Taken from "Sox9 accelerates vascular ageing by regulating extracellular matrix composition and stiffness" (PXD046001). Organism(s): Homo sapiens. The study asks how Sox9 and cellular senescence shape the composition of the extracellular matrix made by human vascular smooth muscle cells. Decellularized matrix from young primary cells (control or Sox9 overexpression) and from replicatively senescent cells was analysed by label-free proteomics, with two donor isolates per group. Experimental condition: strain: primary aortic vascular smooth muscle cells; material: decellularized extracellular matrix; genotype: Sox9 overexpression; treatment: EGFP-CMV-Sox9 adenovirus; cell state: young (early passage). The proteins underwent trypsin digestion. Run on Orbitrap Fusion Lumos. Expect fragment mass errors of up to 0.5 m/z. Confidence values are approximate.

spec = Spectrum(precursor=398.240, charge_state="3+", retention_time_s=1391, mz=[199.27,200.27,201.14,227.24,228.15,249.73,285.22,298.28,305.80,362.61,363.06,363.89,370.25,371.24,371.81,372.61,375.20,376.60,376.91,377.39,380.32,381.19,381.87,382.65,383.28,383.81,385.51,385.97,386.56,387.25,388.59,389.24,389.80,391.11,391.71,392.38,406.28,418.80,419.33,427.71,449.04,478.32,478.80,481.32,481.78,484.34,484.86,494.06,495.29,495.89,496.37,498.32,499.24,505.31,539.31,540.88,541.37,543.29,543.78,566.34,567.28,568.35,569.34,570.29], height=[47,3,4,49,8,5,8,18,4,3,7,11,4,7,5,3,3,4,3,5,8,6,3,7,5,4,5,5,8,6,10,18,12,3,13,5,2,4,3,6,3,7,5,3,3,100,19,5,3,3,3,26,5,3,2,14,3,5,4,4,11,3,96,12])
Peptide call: KLKQAINYSK
Confidence: likely, 65%
Peak identities:
199.27 → y3++
285.22 → b5++
370.25 → b3
389.80 → b7-H2O++
498.32 → b4
499.24 → b4 iso1
569.34 → b5
570.29 → b5 iso1